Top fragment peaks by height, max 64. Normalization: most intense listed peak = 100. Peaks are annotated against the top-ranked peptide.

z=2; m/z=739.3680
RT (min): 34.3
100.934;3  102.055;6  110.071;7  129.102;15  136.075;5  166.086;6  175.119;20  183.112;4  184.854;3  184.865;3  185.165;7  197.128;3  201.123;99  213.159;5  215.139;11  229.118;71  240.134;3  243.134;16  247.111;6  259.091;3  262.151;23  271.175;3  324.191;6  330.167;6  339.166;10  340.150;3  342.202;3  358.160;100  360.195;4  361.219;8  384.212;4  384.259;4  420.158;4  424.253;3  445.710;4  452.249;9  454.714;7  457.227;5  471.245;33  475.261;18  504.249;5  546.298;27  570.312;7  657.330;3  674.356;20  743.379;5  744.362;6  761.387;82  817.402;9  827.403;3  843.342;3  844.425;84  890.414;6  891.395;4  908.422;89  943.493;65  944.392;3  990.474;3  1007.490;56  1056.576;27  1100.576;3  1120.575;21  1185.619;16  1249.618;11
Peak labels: 102.055 imm. E, 175.119 y1, 185.165 LV-CO internal, 201.123 a2, 213.159 LV internal, 215.139 IE-CO internal, 229.118 b2, 243.134 IE internal, 247.111 VM[Oxidation] internal, 262.151 y2, 324.191 ELV-H2O internal, 330.167 a3, 340.150 b3-H2O, 342.202 ELV internal, 358.160 b3, 360.195 LVM[Oxidation] internal, 361.219 y3, 445.710 y8-H2O++, 454.714 y8++, 471.245 b4, 475.261 y4, 504.249 y9++, 546.298 y5, 570.312 b5, 657.330 y6-NH3, 674.356 y6, 743.379 y7-H2O, 744.362 y7-NH3, 761.387 y7, 844.425 y8-CH4SO, 890.414 y8-H2O, 891.395 y8-NH3, 908.422 y8, 943.493 y9-CH4SO, 990.474 y9-NH3, 1007.490 y9, 1056.576 y10-CH4SO, 1120.575 y10, 1185.619 y11-CH4SO, 1249.618 y11
Shortlist:
#1 DIELVM[Oxidation]SQANVSR (very strong, 99%)
Mods: oxidation on M6 | Elemental formula: C60H104N18O23S | Calculated mass: 1476.7242 Da | Mass error: -1.9 ppm | Bonds covered: 11 of 12 | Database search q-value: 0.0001 | Protein match: Nascent polypeptide-associated complex subunit alpha (NACA, Q13765) | Taxon: Homo sapiens | Observed mass: 1476.721 Da | Order not fixed by the main ion series: D1-I2

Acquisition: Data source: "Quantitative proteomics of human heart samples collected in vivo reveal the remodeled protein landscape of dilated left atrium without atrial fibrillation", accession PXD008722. The sample under study is from Homo sapiens. Conditions of this sample: material: right atrium biopsy; clinical group: mitral valve regurgitation; fraction: 3. Enzyme: trypsin. Instrument: Q Exactive, HCD.